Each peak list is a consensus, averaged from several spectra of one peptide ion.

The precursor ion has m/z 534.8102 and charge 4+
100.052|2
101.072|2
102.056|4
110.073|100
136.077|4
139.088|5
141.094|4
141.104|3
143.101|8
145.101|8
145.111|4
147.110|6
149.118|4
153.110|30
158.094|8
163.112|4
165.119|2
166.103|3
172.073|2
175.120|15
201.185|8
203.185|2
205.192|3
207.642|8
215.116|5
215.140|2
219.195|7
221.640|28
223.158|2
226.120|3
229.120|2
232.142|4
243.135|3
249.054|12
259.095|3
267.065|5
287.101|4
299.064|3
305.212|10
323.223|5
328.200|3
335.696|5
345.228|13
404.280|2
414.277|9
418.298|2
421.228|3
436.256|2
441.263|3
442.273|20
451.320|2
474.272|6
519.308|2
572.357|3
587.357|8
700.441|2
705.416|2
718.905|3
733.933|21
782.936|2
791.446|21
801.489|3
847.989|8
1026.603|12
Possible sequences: {"(itraq8)-HLDGNIRPQTILELGR": "99%"}
Modifications: an iTRAQ 8-plex tag on the N-terminus
Molecular formula: C86[13C]7H158N29[15N]O27
Calculated mass: 2135.2118 Da
Explained intensity: 68%
Protein match: Adenosine deaminase (add, P22333)
Position in protein: 14-29
Organism: Escherichia coli
What each peak is: 101.072 is immonium Q, 102.056 is immonium E, 110.073 is immonium H, 158.094 is y(1)-NH3, 172.073 is int GN, 175.120 is y(1), 215.116 is y(2)-NH3, 215.140 is int TI, 221.640 is b(1)++, 226.120 is int PQ, 229.120 is int LD, 232.142 is y(2), 243.135 is int LE, 287.101 is int DGN, 305.212 is cleaved tag, 328.200 is y(3)-NH3, 335.696 is b(3)++, 345.228 is y(3), 414.277 is a(1), 421.228 is b(5)++, 441.263 is int GNIR, 442.273 is b(1), 474.272 is y(4), 587.357 is y(5), 700.441 is y(6), 705.416 is y(12)++, 718.905 is b(10)++, 733.933 is y(13)++, 782.936 is y(14)-NH3++, 791.446 is y(14)++, 801.489 is y(7), 847.989 is y(15)++, 1026.603 is y(9)

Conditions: The origin of the sample is Escherichia coli. Which fragmentation method? HCD.